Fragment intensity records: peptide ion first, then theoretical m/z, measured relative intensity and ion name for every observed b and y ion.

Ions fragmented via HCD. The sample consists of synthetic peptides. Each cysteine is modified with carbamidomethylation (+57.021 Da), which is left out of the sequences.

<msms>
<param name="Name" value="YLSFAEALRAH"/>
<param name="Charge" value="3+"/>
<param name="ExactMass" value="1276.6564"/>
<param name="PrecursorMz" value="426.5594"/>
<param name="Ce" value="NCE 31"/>
<mz_array>767.4158 696.3787 567.3362 557.8038 501.2618 496.2990 457.7458 384.2116 383.2150 348.6930 277.1547 227.1139 156.0768</mz_array>
<intensity_array>0.73 0.48 0.47 0.07 0.15 0.19 0.09 0.26 0.14 0.05 0.16 0.10 1.00</intensity_array>
<assignment>"y7" "y6" "y5" "y10++" "y9++" "y4" "y8++" "y7++" "y3" "y6++" "b2" "y2" "y1"</assignment>
</msms>

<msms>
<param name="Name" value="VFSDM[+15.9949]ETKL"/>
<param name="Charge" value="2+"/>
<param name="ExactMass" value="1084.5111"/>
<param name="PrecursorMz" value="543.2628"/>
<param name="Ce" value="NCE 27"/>
<mz_array>986.4500 954.4237 839.3815 826.3287 752.3495 725.2811 637.3225 493.7286 490.2871 477.7155 449.2031 420.1944 361.2445 334.1761 260.1969 247.1441 132.1019</mz_array>
<intensity_array>0.24 0.02 1.00 0.03 0.08 0.01 0.06 0.17 0.02 0.03 0.01 0.03 0.05 0.03 0.07 0.38 0.03</intensity_array>
<assignment>"y8" "b8" "y7" "b7" "y6" "b6" "y5" "y8++" "y4" "b8++" "b4" "y7++" "y3" "b3" "y2" "b2" "y1"</assignment>
</msms>

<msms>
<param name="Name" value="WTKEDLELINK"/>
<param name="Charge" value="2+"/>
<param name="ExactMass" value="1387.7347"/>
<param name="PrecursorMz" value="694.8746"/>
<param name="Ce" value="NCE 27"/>
<mz_array>1242.6365 1202.6627 1128.5935 1101.6150 1015.5095 973.5201 902.4254 844.4775 773.3828 729.4505 660.2988 616.3665 601.8350 564.8004 551.3112 545.2719 508.2584 487.3239 451.7163 416.2292 387.1951 374.2398 288.1343 261.1557 147.1128</mz_array>
<intensity_array>0.05 0.16 0.17 0.37 0.18 0.44 0.13 0.23 0.06 0.15 0.10 0.11 0.48 0.01 1.00 0.13 0.06 0.20 0.02 0.07 0.01 0.22 0.30 0.81 0.17</intensity_array>
<assignment>"b10" "y10" "b9" "y9" "b8" "y8" "b7" "y7" "b6" "y6" "b5" "y5" "y10++" "b9++" "y9++" "b4" "b8++" "y4" "b7++" "b3" "b6++" "y3" "b2" "y2" "y1"</assignment>
</msms>

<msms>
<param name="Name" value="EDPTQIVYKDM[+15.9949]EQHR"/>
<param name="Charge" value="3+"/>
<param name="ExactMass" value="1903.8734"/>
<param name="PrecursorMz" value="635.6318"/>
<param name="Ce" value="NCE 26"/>
<mz_array>830.9092 782.3828 731.8590 667.8297 611.2877 561.7535 480.2218 245.0768 175.1190</mz_array>
<intensity_array>1.00 0.32 0.48 0.74 0.90 0.42 0.13 0.16 0.10</intensity_array>
<assignment>"y13++" "y12++" "y11++" "y10++" "y9++" "y8++" "y7++" "b2" "y1"</assignment>
</msms>

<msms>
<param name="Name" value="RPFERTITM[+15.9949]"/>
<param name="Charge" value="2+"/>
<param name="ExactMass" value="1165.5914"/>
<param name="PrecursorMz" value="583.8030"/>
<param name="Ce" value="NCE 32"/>
<mz_array>1010.4976 1001.5527 913.4448 766.3763 686.3733 637.3338 505.7524 501.2800 450.7561 401.2296 394.2141 343.6903 267.1009 254.1611 166.0532</mz_array>
<intensity_array>0.68 0.07 0.14 0.07 0.04 0.14 0.25 1.00 0.32 0.07 0.29 0.32 0.75 0.14 0.64</intensity_array>
<assignment>"y8" "b8" "y7" "y6" "b5" "y5" "y8++" "b8++" "b7++" "b3" "b6++" "b5++" "y2" "b2" "y1"</assignment>
</msms>

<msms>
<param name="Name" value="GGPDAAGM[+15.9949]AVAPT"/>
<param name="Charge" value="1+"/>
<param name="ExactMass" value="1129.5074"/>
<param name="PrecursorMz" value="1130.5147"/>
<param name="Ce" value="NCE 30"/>
<mz_array>914.4036 843.3665 744.2981 733.3549 673.2610 526.2256 469.2041 398.1670 327.1299 288.1554 217.1183</mz_array>
<intensity_array>0.99 1.00 0.94 0.12 0.34 0.20 0.51 0.30 0.21 0.13 0.17</intensity_array>
<assignment>"b11" "b10" "b9" "y8" "b8" "b7" "b6" "b5" "b4" "y3" "y2"</assignment>
</msms>

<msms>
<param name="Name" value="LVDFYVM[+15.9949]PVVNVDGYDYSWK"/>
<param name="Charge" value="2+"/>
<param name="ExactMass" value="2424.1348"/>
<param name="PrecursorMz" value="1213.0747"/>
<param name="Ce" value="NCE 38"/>
<mz_array>1541.7271 1345.6060 1246.5375 1132.4945 1033.4261 918.3992 861.3777 737.3868 698.3144 638.3184 583.2875 475.2551 420.2242 333.1921 328.1867 213.1598 147.1128</mz_array>
<intensity_array>0.13 0.07 0.13 0.07 0.24 0.46 0.08 0.04 0.24 0.19 0.43 0.10 0.38 0.42 1.00 0.43 0.16</intensity_array>
<assignment>"y13" "y11" "y10" "y9" "y8" "y7" "y6" "b6" "y5" "b5" "y4" "b4" "y3" "y2" "b3" "b2" "y1"</assignment>
</msms>

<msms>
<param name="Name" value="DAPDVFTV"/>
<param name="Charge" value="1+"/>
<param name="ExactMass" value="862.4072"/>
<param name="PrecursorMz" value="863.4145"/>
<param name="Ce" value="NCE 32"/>
<mz_array>746.3356 677.3505 645.2878 498.2195 399.1510 366.2024 284.1241 219.1339 187.0713</mz_array>
<intensity_array>0.09 0.44 0.21 1.00 0.97 0.12 0.19 0.18 0.12</intensity_array>
<assignment>"b7" "y6" "b6" "b5" "b4" "y3" "b3" "y2" "b2"</assignment>
</msms>

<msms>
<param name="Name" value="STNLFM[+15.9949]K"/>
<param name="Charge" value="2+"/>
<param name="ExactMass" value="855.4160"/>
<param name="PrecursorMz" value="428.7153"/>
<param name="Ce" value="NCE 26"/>
<mz_array>769.3913 668.3436 554.3007 441.2166 416.2140 385.1993 334.6754 303.1299 294.1482 189.0870 147.1128</mz_array>
<intensity_array>0.08 1.00 0.36 0.58 0.05 0.09 0.03 0.12 0.28 0.55 0.12</intensity_array>
<assignment>"y6" "y5" "y4" "y3" "b4" "y6++" "y5++" "b3" "y2" "b2" "y1"</assignment>
</msms>

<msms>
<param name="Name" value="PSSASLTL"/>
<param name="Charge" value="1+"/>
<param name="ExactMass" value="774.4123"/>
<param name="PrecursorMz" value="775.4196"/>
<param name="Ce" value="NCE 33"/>
<mz_array>644.3250 591.3348 543.2773 430.1932 346.2336 343.1612 272.1241 233.1496 185.0921</mz_array>
<intensity_array>0.38 0.04 0.51 0.80 0.05 1.00 0.69 0.32 0.39</intensity_array>
<assignment>"b7" "y6" "b6" "b5" "y3" "b4" "b3" "y2" "b2"</assignment>
</msms>

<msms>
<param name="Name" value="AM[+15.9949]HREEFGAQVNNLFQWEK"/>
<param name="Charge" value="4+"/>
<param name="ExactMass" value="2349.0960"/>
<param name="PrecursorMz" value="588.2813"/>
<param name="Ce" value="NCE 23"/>
<mz_array>1173.5106 1078.5316 1045.4520 964.4887 944.9416 917.3934 880.9123 850.4457 807.3781 770.3250 750.8361 737.3617 693.8146 636.7932 590.2933 589.3036 587.2589 539.7695 538.5878 523.2296 500.8931 487.7111 482.7480 462.8788 462.2347 459.2003 425.7265 424.8645 391.8417 385.6661 369.1845 276.1554 147.1128</mz_array>
<intensity_array>0.01 0.07 0.02 0.13 0.03 0.01 0.02 0.13 0.15 0.02 0.72 0.95 0.30 0.35 0.26 0.01 1.00 0.03 0.24 0.19 0.39 0.04 0.02 0.04 0.11 0.02 0.03 0.04 0.06 0.01 0.06 0.02 0.07</intensity_array>
<assignment>"b10" "y8" "b9" "y7" "b16++" "b7" "b15++" "y6" "b14++" "b6" "b13++" "y5" "b12++" "b11++" "y4" "y9++" "b10++" "y8++" "b14+++" "b9++" "b13+++" "b8++" "y7++" "b12+++" "y3" "b7++" "y6++" "b11+++" "b10+++" "b6++" "y5++" "y2" "y1"</assignment>
</msms>